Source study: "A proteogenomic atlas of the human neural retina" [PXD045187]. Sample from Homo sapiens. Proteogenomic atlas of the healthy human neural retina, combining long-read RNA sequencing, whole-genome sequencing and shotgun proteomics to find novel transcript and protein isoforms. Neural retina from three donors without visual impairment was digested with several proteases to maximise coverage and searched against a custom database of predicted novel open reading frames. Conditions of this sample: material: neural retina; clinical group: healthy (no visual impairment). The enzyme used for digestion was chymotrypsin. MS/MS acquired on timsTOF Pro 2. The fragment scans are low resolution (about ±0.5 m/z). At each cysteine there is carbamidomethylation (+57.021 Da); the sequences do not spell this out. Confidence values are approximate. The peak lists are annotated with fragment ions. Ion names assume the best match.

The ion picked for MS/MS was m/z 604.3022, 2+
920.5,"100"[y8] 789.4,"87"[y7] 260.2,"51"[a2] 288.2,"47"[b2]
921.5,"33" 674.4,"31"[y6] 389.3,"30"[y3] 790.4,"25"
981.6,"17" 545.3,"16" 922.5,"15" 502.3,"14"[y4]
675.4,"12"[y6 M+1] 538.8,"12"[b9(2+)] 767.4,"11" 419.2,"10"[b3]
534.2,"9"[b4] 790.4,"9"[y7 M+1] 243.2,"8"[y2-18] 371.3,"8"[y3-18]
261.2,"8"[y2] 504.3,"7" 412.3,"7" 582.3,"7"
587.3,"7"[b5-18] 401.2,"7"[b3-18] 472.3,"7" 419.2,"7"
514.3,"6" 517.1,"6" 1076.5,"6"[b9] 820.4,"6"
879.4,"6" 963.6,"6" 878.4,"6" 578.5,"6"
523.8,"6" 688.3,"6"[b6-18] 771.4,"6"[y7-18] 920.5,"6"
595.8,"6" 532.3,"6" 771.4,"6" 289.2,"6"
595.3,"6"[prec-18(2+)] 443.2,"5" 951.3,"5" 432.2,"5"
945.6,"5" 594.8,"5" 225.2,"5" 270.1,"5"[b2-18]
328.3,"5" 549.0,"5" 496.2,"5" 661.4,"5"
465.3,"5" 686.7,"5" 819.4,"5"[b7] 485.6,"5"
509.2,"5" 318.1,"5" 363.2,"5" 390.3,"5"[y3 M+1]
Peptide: TWMDATLKEL
Confidence in the match: confident
PTMs: none | Molecular formula: C54H86N12O17S | Monoisotopic mass: 1206.5955 Da | Error: -4.6 ppm | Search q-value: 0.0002 | Protein match: Histone deacetylase complex subunit SAP18 (SAP18, O00422) | Position in protein: 60-69 | Taxon: Homo sapiens | Observed mass: 1206.590 Da